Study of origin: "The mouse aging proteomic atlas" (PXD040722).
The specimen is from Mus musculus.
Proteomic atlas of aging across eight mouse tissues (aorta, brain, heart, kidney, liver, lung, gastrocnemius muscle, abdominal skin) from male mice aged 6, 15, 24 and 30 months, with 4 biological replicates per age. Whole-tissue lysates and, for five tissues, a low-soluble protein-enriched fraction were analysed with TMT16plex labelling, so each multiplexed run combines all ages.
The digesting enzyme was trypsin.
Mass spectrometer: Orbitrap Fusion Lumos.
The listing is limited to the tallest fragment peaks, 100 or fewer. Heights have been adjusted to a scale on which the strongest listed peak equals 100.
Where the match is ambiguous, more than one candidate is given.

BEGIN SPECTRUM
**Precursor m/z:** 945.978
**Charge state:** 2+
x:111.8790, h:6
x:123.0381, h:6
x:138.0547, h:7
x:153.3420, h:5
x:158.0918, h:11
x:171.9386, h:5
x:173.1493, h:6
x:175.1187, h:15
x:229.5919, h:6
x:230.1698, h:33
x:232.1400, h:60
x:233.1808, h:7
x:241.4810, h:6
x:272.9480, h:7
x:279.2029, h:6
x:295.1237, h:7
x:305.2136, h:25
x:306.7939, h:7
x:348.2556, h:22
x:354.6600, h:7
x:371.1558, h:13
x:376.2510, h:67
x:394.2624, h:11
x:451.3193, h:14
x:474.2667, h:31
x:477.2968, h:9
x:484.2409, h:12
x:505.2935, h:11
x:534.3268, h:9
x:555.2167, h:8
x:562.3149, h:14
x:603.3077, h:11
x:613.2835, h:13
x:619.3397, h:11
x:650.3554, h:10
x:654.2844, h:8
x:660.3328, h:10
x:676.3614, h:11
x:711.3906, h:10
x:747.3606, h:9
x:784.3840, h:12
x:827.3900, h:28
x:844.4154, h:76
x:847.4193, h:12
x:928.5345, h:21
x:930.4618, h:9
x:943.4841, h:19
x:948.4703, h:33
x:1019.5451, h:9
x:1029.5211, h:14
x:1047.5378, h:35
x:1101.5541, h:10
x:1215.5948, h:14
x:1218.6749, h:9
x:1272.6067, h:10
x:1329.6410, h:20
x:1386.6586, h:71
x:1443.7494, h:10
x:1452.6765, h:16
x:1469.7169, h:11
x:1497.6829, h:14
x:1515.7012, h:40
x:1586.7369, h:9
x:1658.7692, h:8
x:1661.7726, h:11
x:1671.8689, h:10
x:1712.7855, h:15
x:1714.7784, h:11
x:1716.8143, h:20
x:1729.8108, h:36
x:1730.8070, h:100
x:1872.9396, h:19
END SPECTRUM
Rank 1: (tmtpro)-AQ(deam)GGGGGGTVPSGELEGR (99%)
Mods: a TMTpro tag on the N-terminus and deamidation on Q2 | Elemental formula: C71[13C]7H128N22[15N]2O30 | Calculated mass: 1889.9404 Da | Bonds covered: 15 of 17 | From protein: Laminin subunit gamma-2 (Lamc2, G5E874) | Protein's organism: Mus musculus
Ions assigned:
| m/z | ion |
|---|---|
| 844.42 | y_8 |
| 1386.66 | y_16 |
| 376.25 | b_1 |
| 232.14 | y_2 |
| 1515.70 | y_17 |
| 1047.54 | b_10 |
| 948.47 | b_9 |
| 474.27 | y_4 |
| 827.39 | y_8-NH3 |
| 305.21 | cleaved tag |
| 348.26 | a_1 |
| 1329.64 | y_15 |
| 943.48 | y_9 |
| 175.12 | y_1 |
| 1497.68 | y_17-H2O |
| 1029.52 | b_10-H2O |
| 1215.59 | y_13 |
| 562.31 | b_3 |
| 371.16 | internal-PSGE |
| 613.28 | internal-PSGELE |
| 847.42 | b_8 |
| 484.24 | internal-PSGEL |
| 505.29 | b_2 |
| 676.36 | b_5 |
| 619.34 | b_4 |
| 158.09 | y_1-NH3 |
| 603.31 | y_5 |
| 1101.55 | y_11 |
| 1272.61 | y_14 |
| 660.33 | y_6 |
| 1019.55 | a_10 |
| 477.30 | a_2 |
| 747.36 | y_7 |
| 930.46 | b_9-H2O |